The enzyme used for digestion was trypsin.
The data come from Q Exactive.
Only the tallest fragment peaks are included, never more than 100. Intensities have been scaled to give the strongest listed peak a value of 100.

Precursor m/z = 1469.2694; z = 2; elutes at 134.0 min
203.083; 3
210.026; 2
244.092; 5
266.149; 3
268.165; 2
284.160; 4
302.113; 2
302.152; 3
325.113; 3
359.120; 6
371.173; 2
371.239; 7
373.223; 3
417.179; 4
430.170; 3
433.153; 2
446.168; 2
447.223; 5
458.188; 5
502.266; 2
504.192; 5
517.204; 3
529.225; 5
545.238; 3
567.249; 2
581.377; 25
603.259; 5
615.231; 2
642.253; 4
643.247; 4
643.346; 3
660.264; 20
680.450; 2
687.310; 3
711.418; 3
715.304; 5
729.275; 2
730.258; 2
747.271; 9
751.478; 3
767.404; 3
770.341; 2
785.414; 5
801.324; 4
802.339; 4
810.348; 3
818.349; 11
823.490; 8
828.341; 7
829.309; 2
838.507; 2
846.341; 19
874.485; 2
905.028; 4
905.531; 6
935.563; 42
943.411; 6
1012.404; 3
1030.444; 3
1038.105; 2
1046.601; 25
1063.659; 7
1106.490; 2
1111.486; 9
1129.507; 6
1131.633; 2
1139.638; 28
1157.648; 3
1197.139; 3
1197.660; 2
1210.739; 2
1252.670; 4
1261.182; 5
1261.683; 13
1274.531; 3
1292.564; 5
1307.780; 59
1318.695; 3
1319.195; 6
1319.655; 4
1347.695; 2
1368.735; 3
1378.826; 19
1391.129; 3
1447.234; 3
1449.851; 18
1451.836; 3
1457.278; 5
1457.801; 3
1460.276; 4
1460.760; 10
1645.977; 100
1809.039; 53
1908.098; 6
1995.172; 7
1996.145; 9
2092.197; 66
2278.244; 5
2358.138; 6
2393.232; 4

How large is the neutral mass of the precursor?
2936.524 Da, i.e. (m/z − 1.00728) × 2.

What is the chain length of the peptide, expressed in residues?
The peptide is 27 residues long.

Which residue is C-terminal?
Arginine [R].

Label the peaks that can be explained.
- 203.083: b2
- 244.092: internal DQ
- 266.149: internal PSV-18
- 268.165: internal PVA
- 284.160: internal PSV
- 302.113: internal DW
- 302.152: b3
- 359.120: internal DQD
- 371.173: internal WPS
- 371.239: y3
- 373.223: internal PFK
- 417.179: b4
- 430.170: internal QDW
- 447.223: internal PSVY
- 458.188: internal VDQD
- 545.238: b5
- 581.377: y5
- 642.253: b6-18
- 643.247: b6-17
- 643.346: internal PSVYPV
- 660.264: b6
- 680.450: y6
- 751.478: y7
- 818.349: a7
- 823.490: y16^2+
- 828.341: b7-18
- 829.309: b7-17
- 838.507: y8
- 846.341: b7
- 905.028: y17^2+
- 905.531: y17^2+ isotope
- 935.563: y9
- 1012.404: b9-18
- 1046.601: y20^2+
- 1063.659: y10
- 1111.486: b10-18
- 1129.507: b10
- 1139.638: y21^2+
- 1197.139: y22^2+
- 1210.739: y11
- 1252.670: y23-17^2+
- 1261.182: y23^2+
- 1261.683: y23^2+ isotope
- 1274.531: b11-18
- 1292.564: b11
- 1307.780: y12
- 1318.695: y24^2+
- 1319.195: y24^2+ isotope
- 1378.826: y13
- 1449.851: y14
- 1460.276: p-18^2+
- 1460.760: p-17^2+
- 1645.977: y16
- 1809.039: y17
- 1908.098: y18
- 2092.197: y20
- 2278.244: y21

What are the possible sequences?
* MAVDQDWPSVYPVAAPFKPSAVPLPVR | 0.99

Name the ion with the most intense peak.
The peak at m/z 1645.977 is y16: the last 16 residues (PVAAPFKPSAVPLPVR), charge 1+.